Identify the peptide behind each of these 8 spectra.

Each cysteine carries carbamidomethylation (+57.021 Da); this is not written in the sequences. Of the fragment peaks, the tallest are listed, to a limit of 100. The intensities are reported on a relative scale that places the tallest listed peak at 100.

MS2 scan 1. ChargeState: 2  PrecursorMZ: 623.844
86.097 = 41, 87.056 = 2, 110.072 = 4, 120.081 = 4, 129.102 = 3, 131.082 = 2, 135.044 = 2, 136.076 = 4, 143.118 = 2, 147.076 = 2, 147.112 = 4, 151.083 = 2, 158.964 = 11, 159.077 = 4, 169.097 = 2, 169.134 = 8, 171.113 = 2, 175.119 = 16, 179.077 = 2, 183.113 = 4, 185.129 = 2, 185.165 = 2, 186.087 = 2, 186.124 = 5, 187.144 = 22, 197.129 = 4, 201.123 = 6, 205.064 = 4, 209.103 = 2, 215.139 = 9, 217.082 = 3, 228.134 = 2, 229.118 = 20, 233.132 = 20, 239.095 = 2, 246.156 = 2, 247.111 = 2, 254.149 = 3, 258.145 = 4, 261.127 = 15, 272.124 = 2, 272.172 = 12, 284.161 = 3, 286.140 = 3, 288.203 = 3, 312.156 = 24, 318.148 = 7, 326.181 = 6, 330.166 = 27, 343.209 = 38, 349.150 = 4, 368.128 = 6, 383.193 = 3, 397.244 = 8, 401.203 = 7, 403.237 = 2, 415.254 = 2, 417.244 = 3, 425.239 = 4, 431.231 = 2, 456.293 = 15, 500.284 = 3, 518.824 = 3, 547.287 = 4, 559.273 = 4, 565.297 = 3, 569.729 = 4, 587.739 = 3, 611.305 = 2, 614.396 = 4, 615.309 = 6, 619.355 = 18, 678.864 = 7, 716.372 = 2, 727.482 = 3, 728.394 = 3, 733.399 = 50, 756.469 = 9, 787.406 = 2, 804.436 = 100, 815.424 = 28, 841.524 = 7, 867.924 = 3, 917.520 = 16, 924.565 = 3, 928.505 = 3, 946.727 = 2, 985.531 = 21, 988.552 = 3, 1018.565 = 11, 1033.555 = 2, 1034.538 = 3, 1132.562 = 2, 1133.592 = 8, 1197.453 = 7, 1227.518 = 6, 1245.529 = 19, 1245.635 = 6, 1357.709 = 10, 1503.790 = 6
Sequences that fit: {"LDTIANYIPAR": 0.99}
Explained intensity: 57% | Residues the ladder does not order: none
Fragment assignments:
y1: 175.12
y2: 246.16
y3: 343.21
y4: 456.29
y5: 619.36
y6: 733.40
y7: 804.44
y8: 917.52
y9: 1018.57
y10: 1133.59
b2: 229.12
b3: 330.17
y3-NH3: 326.18
y6-NH3: 716.37
y7-NH3: 787.41
b3-H2O: 312.16
b4-H2O: 425.24
b6-NH3: 611.31
a2: 201.12
internal-PA: 169.10
internal-IA: 185.13
internal-AN: 186.09
internal-TI-CO: 187.14
internal-TI-H2O: 197.13
internal-TI: 215.14
internal-DT: 217.08
internal-ANY: 349.15
internal-DTIA: 401.20
immonium L/I: 86.10
immonium N: 87.06
immonium Y: 136.08

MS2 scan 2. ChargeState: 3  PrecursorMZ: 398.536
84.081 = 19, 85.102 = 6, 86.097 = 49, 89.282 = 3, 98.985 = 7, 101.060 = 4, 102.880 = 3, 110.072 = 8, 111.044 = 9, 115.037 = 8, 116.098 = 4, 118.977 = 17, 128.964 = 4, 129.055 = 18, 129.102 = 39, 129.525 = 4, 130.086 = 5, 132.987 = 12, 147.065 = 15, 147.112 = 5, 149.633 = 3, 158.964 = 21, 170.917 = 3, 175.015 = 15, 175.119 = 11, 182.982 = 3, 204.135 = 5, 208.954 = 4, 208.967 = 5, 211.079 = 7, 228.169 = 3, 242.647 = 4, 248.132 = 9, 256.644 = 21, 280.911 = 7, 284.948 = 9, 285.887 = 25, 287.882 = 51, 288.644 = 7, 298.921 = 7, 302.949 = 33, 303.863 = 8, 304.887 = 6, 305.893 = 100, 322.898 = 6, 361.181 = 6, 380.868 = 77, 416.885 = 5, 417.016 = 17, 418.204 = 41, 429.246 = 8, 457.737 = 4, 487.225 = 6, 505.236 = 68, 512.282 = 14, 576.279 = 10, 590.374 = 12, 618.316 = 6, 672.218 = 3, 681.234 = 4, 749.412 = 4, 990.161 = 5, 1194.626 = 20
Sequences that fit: {"SKVNM(ox)LSGGER": 0.99}
Explained intensity: 26% | Residues the ladder does not order: S1-N4, G9-E10
Fragment assignments:
y1: 175.12
y3: 361.18
y4: 418.20
y5: 505.24
y6: 618.32
b4: 429.25
b5: 576.28
b5++: 288.64
y5-H2O: 487.23
b5-CH4SO: 512.28
immonium K-NH3: 84.08
immonium L/I: 86.10

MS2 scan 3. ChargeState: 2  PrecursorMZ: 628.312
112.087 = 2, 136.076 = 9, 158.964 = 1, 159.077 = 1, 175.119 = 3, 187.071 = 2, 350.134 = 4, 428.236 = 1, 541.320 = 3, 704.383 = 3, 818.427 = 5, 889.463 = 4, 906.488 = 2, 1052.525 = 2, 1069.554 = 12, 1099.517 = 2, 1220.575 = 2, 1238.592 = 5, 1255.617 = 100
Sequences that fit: {"GEYANYINRR": 0.90}
Explained intensity: 94% | Residues the ladder does not order: G1-E2, A4-R9
Fragment assignments:
y1: 175.12
y7: 906.49
y8: 1069.55
b2: 187.07
b3: 350.13
y3-NH3: 428.24
y4-NH3: 541.32
y5-NH3: 704.38
y6-NH3: 818.43
y7-NH3: 889.46
y8-NH3: 1052.53
a2: 159.08
p: 1255.62
immonium R-NH3: 112.09
immonium Y: 136.08

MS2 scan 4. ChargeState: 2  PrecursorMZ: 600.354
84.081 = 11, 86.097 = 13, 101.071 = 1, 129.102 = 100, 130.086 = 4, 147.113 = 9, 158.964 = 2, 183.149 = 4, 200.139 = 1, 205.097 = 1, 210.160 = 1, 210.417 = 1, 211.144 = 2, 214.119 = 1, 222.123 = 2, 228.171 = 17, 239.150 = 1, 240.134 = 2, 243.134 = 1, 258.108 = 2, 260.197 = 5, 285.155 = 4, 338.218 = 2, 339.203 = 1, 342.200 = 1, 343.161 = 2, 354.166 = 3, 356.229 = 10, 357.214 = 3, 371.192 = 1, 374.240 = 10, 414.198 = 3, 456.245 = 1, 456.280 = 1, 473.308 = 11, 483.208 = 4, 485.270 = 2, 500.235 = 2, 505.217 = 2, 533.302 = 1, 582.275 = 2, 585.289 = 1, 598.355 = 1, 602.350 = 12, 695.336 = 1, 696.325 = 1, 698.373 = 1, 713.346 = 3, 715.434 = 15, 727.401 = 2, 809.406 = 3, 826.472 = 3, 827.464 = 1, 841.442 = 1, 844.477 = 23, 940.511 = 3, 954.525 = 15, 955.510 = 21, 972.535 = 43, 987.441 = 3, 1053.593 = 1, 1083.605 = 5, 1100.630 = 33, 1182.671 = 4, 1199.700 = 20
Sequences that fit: {"VKQEIEVNIK": 0.99}
Explained intensity: 89% | Residues the ladder does not order: none
Fragment assignments:
y1: 147.11
y2: 260.20
y3: 374.24
y4: 473.31
y5: 602.35
y6: 715.43
y7: 844.48
y8: 972.54
y9: 1100.63
b2: 228.17
b3: 356.23
b4: 485.27
b5: 598.36
b6: 727.40
b7: 826.47
b8: 940.51
b9: 1053.59
y1-H2O: 129.10
y1-NH3: 130.09
y3-NH3: 357.21
y4-NH3: 456.28
y8-H2O: 954.53
y8-NH3: 955.51
y9-NH3: 1083.61
b2-H2O: 210.16
b2-NH3: 211.14
b3-H2O: 338.22
b3-NH3: 339.20
p: 1199.70
internal-VN: 214.12
internal-EI: 243.13
internal-QE: 258.11
internal-IEV: 342.20
internal-EVN: 343.16
internal-QEI: 371.19
internal-IEVN: 456.25
internal-QEIE: 500.24
immonium K-NH3: 84.08
immonium L/I: 86.10
immonium Q: 101.07
b7 isotope: 827.46

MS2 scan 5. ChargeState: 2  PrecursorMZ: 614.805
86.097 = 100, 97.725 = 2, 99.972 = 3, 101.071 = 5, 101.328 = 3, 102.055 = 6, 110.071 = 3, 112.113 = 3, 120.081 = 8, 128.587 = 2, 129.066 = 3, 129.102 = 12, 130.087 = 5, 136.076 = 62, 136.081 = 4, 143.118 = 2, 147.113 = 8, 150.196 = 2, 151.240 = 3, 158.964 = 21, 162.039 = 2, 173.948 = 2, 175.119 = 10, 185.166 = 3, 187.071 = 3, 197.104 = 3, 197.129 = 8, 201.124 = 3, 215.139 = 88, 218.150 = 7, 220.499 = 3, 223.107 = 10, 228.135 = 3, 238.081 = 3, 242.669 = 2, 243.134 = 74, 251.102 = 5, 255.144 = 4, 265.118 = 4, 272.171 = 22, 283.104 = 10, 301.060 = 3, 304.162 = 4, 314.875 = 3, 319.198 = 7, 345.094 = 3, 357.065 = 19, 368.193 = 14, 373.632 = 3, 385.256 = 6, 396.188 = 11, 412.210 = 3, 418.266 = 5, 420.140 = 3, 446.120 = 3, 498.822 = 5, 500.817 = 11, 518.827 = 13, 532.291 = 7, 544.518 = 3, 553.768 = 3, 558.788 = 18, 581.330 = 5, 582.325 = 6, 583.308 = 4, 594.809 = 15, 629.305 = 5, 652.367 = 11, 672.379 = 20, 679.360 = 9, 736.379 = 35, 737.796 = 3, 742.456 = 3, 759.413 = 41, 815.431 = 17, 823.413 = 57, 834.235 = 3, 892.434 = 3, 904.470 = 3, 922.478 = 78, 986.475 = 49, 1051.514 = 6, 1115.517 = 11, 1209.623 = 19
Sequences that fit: {"LEYSGFM(ox)IPR": 0.99}
Explained intensity: 66% | Residues the ladder does not order: none
Fragment assignments:
y1: 175.12
y2: 272.17
y3: 385.26
y4: 532.29
y5: 679.36
y6: 736.38
y7: 823.41
y7++: 412.21
y8: 986.48
y9: 1115.52
b2: 243.13
y2-NH3: 255.14
y6-CH4SO: 672.38
y7-CH4SO: 759.41
y8-CH4SO: 922.48
y9-CH4SO: 1051.51
a2: 215.14
internal-YS-CO: 223.11
internal-YS: 251.10
immonium L/I: 86.10
immonium E: 102.06
immonium F: 120.08
immonium Y: 136.08

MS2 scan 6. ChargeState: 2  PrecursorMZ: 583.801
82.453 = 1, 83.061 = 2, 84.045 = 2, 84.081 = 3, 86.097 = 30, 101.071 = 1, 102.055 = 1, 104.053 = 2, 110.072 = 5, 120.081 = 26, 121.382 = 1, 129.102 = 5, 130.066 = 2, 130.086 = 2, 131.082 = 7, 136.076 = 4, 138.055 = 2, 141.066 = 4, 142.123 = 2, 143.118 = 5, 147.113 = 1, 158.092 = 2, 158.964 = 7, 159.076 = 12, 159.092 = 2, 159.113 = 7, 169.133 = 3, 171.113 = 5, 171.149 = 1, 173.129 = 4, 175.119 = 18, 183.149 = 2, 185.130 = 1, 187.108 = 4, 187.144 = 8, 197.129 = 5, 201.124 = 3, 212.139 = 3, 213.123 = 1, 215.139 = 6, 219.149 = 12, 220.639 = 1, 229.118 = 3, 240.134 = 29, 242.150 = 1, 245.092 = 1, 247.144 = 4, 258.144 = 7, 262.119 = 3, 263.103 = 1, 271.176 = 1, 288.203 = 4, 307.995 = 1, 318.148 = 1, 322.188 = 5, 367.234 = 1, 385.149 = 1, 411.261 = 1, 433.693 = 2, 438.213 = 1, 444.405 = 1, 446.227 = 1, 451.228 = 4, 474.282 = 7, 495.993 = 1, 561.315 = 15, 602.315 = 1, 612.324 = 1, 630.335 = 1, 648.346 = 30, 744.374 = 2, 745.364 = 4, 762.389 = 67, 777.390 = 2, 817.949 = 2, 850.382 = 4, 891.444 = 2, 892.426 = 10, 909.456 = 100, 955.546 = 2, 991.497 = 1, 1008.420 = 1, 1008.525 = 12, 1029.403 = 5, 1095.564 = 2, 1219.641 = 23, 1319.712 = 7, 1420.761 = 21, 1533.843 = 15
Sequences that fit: {"ASVFNSSWLR": 0.99}
Explained intensity: 68% | Residues the ladder does not order: none
Fragment assignments:
y1: 175.12
y2: 288.20
y3: 474.28
y4: 561.32
y5: 648.35
y6: 762.39
y7: 909.46
y8: 1008.53
y9: 1095.56
b2: 159.08
b3: 258.14
y1-NH3: 158.09
y2-NH3: 271.18
y5-H2O: 630.34
y6-H2O: 744.37
y6-NH3: 745.36
y7-H2O: 891.44
y7-NH3: 892.43
y7-H2O++: 446.23
y8-NH3: 991.50
b2-H2O: 141.07
b3-H2O: 240.13
a2: 131.08
internal-SV-CO: 159.11
internal-SV: 187.11
internal-VF-CO: 219.15
internal-VF: 247.14
internal-FN: 262.12
immonium L/I: 86.10
immonium F: 120.08
immonium W: 159.09

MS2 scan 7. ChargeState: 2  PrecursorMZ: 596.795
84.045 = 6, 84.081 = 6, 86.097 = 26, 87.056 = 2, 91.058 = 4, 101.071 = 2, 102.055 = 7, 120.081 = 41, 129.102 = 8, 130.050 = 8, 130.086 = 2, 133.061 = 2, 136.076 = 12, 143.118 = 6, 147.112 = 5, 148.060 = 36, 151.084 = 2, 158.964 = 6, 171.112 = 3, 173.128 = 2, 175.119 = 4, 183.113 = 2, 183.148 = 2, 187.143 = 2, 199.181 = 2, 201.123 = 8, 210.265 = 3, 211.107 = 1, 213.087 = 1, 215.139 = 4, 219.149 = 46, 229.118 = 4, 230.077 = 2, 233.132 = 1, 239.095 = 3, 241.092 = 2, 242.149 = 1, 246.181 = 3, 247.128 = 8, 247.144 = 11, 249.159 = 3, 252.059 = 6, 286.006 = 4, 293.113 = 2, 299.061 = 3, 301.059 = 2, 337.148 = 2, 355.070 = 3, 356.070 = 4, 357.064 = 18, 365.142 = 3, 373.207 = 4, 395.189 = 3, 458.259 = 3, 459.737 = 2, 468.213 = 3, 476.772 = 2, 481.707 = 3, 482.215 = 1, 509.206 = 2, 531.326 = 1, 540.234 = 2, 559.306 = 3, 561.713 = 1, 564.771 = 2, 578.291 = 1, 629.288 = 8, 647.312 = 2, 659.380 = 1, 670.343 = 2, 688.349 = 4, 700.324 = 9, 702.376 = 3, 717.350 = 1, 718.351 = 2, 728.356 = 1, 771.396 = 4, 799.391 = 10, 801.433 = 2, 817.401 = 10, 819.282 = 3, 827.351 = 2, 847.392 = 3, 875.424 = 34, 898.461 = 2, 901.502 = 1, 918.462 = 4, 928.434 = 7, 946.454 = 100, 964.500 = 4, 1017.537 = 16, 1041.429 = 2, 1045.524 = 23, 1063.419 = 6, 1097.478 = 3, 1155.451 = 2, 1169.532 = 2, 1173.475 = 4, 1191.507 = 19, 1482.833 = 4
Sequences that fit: {"FVEDRLDAVE": 0.99}
Explained intensity: 59% | Residues the ladder does not order: F1-V2, L6-D7
Fragment assignments:
y1: 148.06
y2: 247.13
y6: 702.38
y7: 817.40
b2: 247.14
b5: 647.31
b7: 875.42
b8: 946.45
b9: 1045.52
y1-H2O: 130.05
y2-H2O: 229.12
y7-H2O: 799.39
a2: 219.15
a8: 918.46
a9: 1017.54
internal-AV-CO: 143.12
internal-AV: 171.11
immonium E-H2O: 84.05
immonium L/I: 86.10
immonium E: 102.06
immonium F: 120.08

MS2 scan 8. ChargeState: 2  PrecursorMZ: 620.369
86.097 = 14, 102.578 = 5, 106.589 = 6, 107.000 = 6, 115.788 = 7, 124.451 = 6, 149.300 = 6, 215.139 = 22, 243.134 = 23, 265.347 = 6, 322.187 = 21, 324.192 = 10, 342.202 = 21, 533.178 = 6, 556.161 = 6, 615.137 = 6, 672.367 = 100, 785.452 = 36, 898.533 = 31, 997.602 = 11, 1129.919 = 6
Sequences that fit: {"EIVLLPESLAR": 0.90}
Explained intensity: 75% | Residues the ladder does not order: E1-I2, P6-R11
Fragment assignments:
y6: 672.37
y7: 785.45
y8: 898.53
y9: 997.60
b2: 243.13
b3: 342.20
b3-H2O: 324.19
a2: 215.14
immonium L/I: 86.10

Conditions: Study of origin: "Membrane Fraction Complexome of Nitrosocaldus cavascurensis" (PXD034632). This one is from Candidatus Nitrosocaldus cavascurensis. Enzyme: trypsin. Mass spectrometer used: Q Exactive HF. Charge deconvolution was applied to those fragments whose charge was readable.